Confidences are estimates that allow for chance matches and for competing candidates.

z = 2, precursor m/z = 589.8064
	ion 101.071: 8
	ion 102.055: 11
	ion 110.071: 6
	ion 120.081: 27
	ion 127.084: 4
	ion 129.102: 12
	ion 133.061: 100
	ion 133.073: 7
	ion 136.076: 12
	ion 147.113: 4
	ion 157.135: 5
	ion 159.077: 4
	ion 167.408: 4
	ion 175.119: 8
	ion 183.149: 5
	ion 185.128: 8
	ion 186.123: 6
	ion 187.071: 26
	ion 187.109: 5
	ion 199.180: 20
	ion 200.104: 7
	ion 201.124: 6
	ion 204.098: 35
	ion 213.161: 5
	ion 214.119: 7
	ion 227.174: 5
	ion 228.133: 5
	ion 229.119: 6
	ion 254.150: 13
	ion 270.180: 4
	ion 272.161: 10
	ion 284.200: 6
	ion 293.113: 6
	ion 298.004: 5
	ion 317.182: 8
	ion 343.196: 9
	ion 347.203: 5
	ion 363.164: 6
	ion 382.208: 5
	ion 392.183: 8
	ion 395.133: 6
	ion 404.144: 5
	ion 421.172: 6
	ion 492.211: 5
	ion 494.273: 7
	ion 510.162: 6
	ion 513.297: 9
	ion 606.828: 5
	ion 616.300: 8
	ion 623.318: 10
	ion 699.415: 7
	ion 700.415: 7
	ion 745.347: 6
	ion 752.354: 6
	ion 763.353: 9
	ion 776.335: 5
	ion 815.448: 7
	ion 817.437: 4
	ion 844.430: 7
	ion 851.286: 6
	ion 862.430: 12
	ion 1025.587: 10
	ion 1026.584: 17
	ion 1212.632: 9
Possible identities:
- ASLAQYEVLAN, very high
Modified residues: none; Molecular formula: C52H83N13O18; Matched intensity: 54%; Backbone bonds with an ion: 7 of 10; Protein: Cytochrome b-c1 complex subunit 2, mitochondrial (QCR2, P07257); Location: 248-258; Organism: Saccharomyces cerevisiae; Neutral mass: 1177.598 Da; Peptide ends: one end was not made by the enzyme; Residues whose order the peaks leave open: A1-S2, Q5-E7
Fragment matches:
- Q immonium, 101.071
- E immonium, 102.055
- y1, 133.061
- Y immonium, 136.076
- int LA-CO, 157.135
- b2, 159.077
- int LA, 185.128
- y2-NH3, 187.071
- int AQ, 200.104
- int SL, 201.124
- y2, 204.098
- int VL, 213.161
- int EV, 229.119
- b3-H2O, 254.150
- b3, 272.161
- int YE, 293.113
- y3, 317.182
- b4, 343.196
- int AQY, 363.164
- int YEV, 392.183
- int QYE, 421.172
- int AQYE, 492.211
- b7-H2O, 745.347
- b7, 763.353
- b8-H2O, 844.430
- b8, 862.430

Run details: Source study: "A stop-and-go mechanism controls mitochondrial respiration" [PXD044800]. Sample origin: Saccharomyces cerevisiae. Proteolysis: trypsin. The mass spectrometer was Orbitrap Exploris 480.